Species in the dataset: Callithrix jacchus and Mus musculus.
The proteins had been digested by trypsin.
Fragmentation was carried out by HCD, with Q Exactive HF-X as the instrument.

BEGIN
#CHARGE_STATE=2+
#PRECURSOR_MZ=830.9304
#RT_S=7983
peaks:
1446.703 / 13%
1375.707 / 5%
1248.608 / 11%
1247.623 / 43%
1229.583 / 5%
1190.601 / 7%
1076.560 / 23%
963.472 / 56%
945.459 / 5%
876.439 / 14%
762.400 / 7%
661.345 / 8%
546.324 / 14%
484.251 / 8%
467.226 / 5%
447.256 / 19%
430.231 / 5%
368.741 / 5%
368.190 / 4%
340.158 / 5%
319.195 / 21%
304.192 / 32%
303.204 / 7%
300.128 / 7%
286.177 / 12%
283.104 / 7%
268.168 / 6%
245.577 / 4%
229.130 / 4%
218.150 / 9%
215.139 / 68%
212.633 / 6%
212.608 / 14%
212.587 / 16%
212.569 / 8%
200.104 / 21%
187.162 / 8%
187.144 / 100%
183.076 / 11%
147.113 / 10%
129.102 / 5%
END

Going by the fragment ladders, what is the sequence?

The precursor m/z of 830.9304 at charge 2+ translates to a neutral mass of 1659.846 Da.

Stepping through the y ions from the C-terminus, beginning from water plus a proton (19.018):
y1 147.113: +128.095 = K
y2 218.150: +71.037 = A
y3 319.195: +101.045 = T
y4 447.256: +128.061 = Q
y5 546.324: +99.068 = V
y6 661.345: +115.021 = D
y7 762.400: +101.055 = T
y8 876.439: +114.039 = N
y9 963.472: +87.033 = S
y10 1076.560: +113.088 = L/I
y11 1190.601: +114.041 = N
y12 1247.623: +57.022 = G
y14 1446.703: +199.080 = a gap that fits A + Q (order open)
Going from the last y ion to the whole peptide (MH+): 214.15 = a gap that fits L/I + T (order open)

b series, reading in from the N-terminus, initial value a proton (1.007):
b2 215.139: +214.132 = a gap that fits L/I + T (order open)
b3 286.177: +71.038 = A

Given the precursor mass, the b ion at 286.177 and the y ion at 1247.623 break bonds that are 128.06 apart: Q

So far the sequence reads <214.132>AQGNLSNTDVQTAK, with masses in place of the unread parts. L is written for L/I.

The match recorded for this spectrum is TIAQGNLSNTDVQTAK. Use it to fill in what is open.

- TI: calculated 214.132, observed 214.132
Its calculated mass is 1659.843 Da, and the precursor gives 1659.846.

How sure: 99%
Fragment matches: {"129.102": "y1-H2O", "147.113": "y1", "187.144": "a2", "200.104": "int(AQ)", "215.139": "b2", "218.150": "y2", "268.168": "b3-H2O", "286.177": "b3", "300.128": "int(QGN)", "319.195": "y3", "430.231": "y4-NH3", "447.256": "y4", "546.324": "y5", "661.345": "y6", "762.400": "y7", "876.439": "y8", "945.459": "y9-H2O", "963.472": "y9", "1076.560": "y10", "1190.601": "y11", "1247.623": "y12", "1446.703": "y14"}